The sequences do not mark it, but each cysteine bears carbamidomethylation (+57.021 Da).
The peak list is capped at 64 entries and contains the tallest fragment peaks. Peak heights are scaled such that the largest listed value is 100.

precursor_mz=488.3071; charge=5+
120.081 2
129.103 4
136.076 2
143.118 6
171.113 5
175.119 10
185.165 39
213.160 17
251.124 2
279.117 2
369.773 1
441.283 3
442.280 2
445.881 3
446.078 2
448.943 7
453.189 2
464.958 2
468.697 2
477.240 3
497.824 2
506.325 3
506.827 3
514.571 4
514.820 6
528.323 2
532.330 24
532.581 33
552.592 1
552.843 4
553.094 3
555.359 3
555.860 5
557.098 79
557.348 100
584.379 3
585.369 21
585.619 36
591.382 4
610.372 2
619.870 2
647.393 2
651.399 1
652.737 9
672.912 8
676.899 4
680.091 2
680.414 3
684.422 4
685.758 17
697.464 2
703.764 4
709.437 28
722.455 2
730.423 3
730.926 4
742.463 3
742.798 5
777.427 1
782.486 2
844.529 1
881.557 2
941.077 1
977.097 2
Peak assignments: 185.165 (a2); 709.437 (y18+++); 685.758 (y17+++); 213.160 (b2); 175.119 (y1); 652.737 (y16+++); 672.912 (y11++); 448.943 (y11+++); 555.860 (y9++); 742.798 (y19+++ 13C); 730.926 (y12++ 13C); 591.382 (y10++); 506.827 (y8++ 13C); 730.423 (y12++); 506.325 (y8++); 742.463 (y19+++); 445.881 (y19^5); 446.078 (y19^5 13C); 442.280 (y7++); 136.076 (Imm-Y)
Ranked matches: {"VLVAVKRVIDYAVKIRVKPDR": "99%"}
Molecular formula: C112H197N33O27; Monoisotopic mass: 2436.5057 Da; Error: -2.7 ppm; Cleavages seen: 11 of 20; Protein match: Electron transfer flavoprotein subunit beta (ETFB, P38117); Residues: 6-26; Organism: Homo sapiens; Stretches of unproven order: V1-L2, K6-I9, I15-D20

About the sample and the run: In terms of species, the sample is from Homo sapiens. Protein cleavage by trypsin. The data were collected using HCD fragmentation.